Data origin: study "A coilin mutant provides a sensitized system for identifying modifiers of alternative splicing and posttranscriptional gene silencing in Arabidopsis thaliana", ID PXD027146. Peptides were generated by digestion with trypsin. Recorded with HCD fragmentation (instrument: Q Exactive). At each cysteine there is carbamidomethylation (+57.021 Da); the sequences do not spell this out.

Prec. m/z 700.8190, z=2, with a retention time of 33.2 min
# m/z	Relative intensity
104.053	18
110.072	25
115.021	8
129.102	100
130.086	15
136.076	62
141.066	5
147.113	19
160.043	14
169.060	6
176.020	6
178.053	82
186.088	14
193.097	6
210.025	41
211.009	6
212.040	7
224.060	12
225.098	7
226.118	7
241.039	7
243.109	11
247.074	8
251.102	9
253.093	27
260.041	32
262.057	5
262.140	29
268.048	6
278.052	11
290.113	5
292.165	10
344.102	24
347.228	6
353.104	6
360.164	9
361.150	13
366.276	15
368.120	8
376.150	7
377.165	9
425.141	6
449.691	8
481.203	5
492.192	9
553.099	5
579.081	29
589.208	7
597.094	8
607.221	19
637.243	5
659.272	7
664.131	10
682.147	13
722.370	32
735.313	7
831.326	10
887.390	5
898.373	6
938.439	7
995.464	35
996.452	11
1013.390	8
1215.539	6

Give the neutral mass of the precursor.
Taking the proton mass 1.00728 off the m/z and then multiplying by 2 gives 1399.623 Da.

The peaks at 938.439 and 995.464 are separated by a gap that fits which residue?
A difference of 57.025 is observed; it matches glycine (G), residue mass 57.021.

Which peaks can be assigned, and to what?
147.113: y1, 347.228: y3, 722.370: y6, 938.439: y8, 995.464: y9, 1215.539: y11, 186.088: b2, 243.109: b3, 129.102: y1-H2O, 130.086: y1-NH3, 169.060: b2-NH3, 225.098: b3-H2O, 376.150: internal-PYD, 136.076: imm. Y

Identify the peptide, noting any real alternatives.
ANGYGSEPYDSIK
Match confidence: 0.99
Next best: none close